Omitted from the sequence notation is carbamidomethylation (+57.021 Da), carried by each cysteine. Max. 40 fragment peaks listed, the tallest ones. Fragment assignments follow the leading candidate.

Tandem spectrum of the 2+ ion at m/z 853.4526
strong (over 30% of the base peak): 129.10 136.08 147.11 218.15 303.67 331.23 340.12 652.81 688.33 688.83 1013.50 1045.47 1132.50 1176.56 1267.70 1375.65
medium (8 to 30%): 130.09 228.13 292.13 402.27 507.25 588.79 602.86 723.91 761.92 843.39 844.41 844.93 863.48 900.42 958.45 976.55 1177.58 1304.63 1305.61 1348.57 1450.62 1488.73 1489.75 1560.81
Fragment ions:
- y2, 218.15
- y1-H2O, 129.10
- b13^2+ iso1, 688.83
- y1, 147.11
- b10, 1013.50
- imm. Y, 136.08
- b12^2+, 652.81
- y3, 331.23
- b11, 1176.56
- b13, 1375.65
- b13^2+, 688.33
- b14, 1488.73
- y8, 863.48
- y13^2+, 723.91
- b8, 843.39
- precursor-NH3^2+, 844.93
- y1-NH3, 130.09
- internal YQ, 292.13
- b10^2+, 507.25
- b11^2+, 588.79
- y4, 402.27
- b12, 1304.63
- b9, 900.42
Putative IDs:
1) SGDQDRALGLYQALAK 0.99
Formula: C73H120N22O25
Explained intensity: 62%
Precursor neutral mass: 1704.891 Da

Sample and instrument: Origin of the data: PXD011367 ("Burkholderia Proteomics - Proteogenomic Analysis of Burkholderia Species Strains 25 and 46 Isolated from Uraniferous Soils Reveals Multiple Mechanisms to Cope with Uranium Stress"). Organism(s): Burkholderia sp. H5.7(2011). Experimental condition: strain: SRS-46; genome: SAMN08567954; material: cells; treatment: uranyl nitrate; dose: 1000 µM uranium; time: 1 day; medium: 4 M medium with 0.04% yeast extract. The sample was digested using trypsin. MS/MS acquired on Q Exactive.